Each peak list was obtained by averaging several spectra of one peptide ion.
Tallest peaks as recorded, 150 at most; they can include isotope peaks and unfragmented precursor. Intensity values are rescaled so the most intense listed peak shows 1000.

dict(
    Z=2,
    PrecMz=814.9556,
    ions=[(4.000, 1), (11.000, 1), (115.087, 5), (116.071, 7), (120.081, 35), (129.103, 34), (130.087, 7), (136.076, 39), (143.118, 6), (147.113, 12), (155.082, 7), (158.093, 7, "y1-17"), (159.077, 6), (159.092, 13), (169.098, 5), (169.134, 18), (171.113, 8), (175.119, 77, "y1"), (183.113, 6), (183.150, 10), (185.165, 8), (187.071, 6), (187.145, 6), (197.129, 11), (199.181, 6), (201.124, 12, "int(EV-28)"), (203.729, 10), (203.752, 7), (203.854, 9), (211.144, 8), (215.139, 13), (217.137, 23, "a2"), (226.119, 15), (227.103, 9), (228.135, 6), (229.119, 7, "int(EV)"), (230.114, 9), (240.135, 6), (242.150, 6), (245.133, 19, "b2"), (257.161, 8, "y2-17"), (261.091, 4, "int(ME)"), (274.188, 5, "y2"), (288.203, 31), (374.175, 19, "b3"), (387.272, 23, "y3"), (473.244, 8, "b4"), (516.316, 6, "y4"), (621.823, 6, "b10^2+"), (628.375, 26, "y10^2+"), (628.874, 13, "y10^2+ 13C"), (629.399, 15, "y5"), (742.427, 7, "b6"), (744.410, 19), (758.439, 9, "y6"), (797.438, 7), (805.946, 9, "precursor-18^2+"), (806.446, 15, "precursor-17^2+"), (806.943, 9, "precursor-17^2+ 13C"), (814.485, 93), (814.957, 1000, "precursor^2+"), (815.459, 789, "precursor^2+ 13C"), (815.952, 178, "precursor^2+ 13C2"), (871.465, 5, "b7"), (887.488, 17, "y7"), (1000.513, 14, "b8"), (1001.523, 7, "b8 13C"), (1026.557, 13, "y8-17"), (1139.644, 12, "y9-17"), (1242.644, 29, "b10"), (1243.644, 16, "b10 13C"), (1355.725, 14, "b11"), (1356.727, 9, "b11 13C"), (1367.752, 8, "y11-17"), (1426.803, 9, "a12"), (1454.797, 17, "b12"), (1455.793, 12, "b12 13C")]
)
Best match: LMEVIREELELVR
Estimated probability: 0.99
Alternative assignments: nothing close
Mods: none; Share of listed intensity explained: 83%; Cleavages seen: 10 of 12; Protein: DNA gyrase subunit A (gyrA, P0AES4); Location: 498-510; Organism: Escherichia coli; Stretches of unproven order: L1-M2, I5-R6

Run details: The sample was prepared from Escherichia coli. These are HCD spectra.